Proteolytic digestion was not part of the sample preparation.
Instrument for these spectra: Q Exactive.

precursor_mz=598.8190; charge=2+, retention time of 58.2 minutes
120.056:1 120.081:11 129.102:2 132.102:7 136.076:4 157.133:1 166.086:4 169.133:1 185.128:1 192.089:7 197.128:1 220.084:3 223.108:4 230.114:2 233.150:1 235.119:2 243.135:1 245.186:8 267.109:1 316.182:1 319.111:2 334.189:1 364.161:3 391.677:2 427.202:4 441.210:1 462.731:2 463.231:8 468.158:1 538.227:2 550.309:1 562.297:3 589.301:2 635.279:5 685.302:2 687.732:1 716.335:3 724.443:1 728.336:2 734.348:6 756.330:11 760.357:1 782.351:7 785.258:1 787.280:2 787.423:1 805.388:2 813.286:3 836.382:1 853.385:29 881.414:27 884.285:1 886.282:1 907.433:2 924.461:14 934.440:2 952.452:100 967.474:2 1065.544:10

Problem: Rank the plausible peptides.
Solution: VPHEVGDFAIL
Confidence: 99%
Also possible: none

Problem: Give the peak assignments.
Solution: 952.452 [b9]; 881.414 [b8]; 924.461 [a9]; 120.081 [immonium F]; 1065.544 [b10]; 463.231 [b4]; 245.186 [y2]; 132.102 [y1]; 734.348 [b7]; 635.279 [internal-PHEVGD]; 562.297 [b5]; 364.161 [internal-PHE]; 716.335 [b7-H2O]; 934.440 [b9-H2O]; 235.119 [internal-PH]; 185.128 [internal-AI]; 441.210 [b8 2+]; 197.128 [b2]; 267.109 [internal-HE]; 169.133 [a2]; 157.133 [internal-AI-CO]; 334.189 [b3]

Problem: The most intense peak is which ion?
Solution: m/z 952.452 represents b9, namely the first 9 residues (VPHEVGDFA), charge 1+.

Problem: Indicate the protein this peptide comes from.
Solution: Zinc transporter SLC39A7 (SLC39A7, Q92504), residues 360 to 370.

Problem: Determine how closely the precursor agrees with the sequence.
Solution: Theoretical m/z = 598.8191, thus error = -0.2 ppm.